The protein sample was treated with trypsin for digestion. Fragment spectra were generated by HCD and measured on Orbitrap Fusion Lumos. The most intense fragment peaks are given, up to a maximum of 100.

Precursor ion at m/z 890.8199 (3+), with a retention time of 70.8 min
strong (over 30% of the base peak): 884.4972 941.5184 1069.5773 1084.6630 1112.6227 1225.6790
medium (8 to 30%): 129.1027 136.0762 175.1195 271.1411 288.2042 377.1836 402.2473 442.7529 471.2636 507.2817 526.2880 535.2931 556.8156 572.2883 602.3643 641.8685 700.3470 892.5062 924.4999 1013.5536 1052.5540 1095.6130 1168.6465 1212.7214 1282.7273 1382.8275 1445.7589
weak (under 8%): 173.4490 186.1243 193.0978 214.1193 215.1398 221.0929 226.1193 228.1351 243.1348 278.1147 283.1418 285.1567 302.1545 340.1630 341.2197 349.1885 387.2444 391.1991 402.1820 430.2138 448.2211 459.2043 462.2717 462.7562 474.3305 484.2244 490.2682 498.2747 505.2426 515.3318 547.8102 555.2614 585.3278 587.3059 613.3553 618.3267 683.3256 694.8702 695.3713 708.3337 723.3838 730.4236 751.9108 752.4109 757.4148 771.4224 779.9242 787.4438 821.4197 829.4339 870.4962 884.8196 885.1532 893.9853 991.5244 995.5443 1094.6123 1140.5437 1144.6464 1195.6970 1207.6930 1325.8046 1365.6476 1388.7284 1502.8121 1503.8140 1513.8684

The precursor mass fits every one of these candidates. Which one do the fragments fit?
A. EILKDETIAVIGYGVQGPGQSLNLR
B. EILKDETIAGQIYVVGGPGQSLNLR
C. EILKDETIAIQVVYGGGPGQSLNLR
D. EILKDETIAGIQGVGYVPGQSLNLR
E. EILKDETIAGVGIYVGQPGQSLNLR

Selected: A, EILKDETIAVIGYGVQGPGQSLNLR. Compare the matched b and y ions: 31 for A, 16 for B, 16 for C, 14 for D and 20 for E.

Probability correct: 99%
Assigned peaks: imm. Y (136.0762), y1 (175.1195), int(GY-CO) (193.0978), a2 (215.1398), int(GY) (221.0929), int(VQ) (228.1351), b2 (243.1348), int(GYG) (278.1147), int(QGP) (283.1418), int(GVQ) (285.1567), y2 (288.2042), int(QGPG) (340.1630), int(LNL) (341.2197), int(GYGV) (377.1836), int(IGYG) (391.1991), y3 (402.2473), y8++ (442.7529), int(YGVQ) (448.2211), b8-H2O++ (462.7562), y9++ (471.2636), b9-H2O++ (498.2747), b9++ (507.2817), y4 (515.3318), y10-H2O++ (526.2880), y10++ (535.2931), b10-H2O++ (547.8102), b10++ (556.8156), y5 (602.3643), b11++ (613.3553), b12++ (641.8685), y13++ (694.8702), y13++ isotope (695.3713), y6 (730.4236), b14++ (751.9108), b14++ isotope (752.4109), y15++ (779.9242), y7 (787.4438), b7 (829.4339), y8 (884.4972), precursor-H2O+++ (884.8196), precursor-NH3+++ (885.1532), b17++ (893.9853), b8-H2O (924.4999), y9 (941.5184), b9-H2O (995.5443), b9 (1013.5536), y10-NH3 (1052.5540), y10 (1069.5773), b10-H2O (1094.6123), b10-H2O isotope (1095.6130), b10 (1112.6227), y11 (1168.6465), b11-H2O (1207.6930), y12 (1225.6790), b12 (1282.7273), y13 (1388.7284), y14 (1445.7589), b14 (1502.8121), b14 isotope (1503.8140)